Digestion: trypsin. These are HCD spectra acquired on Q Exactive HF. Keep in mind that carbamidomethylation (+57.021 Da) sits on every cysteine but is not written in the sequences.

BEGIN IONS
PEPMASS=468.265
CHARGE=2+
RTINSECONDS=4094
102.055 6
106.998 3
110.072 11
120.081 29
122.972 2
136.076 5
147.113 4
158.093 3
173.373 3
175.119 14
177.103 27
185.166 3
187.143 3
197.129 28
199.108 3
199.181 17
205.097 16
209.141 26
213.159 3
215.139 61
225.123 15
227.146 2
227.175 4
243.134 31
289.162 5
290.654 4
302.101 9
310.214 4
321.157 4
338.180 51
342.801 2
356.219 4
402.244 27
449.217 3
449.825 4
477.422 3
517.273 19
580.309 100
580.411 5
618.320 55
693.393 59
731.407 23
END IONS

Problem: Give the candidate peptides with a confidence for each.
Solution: ELIIEYR
Estimated confidence: 90%

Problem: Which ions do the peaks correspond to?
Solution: a1 at 102.055, imm Y at 136.076, y1-NH3 at 158.093, y1 at 175.119, internal-LI-CO at 199.181, a2 at 215.139, b2-H2O at 225.123, internal-LI at 227.175, b2 at 243.134, y4^2+ at 290.654, y2-NH3 at 321.157, y2 at 338.180, b3 at 356.219, y3-H2O at 449.217, y4 at 580.309, y5 at 693.393
Apparently also in the isolation window: GFITDIGGR, 2+, precursor 468.25. Ions: b2 at 205.097, y3 at 289.162, y4 at 402.244, y5 at 517.273, y6 at 618.320, y7 at 731.407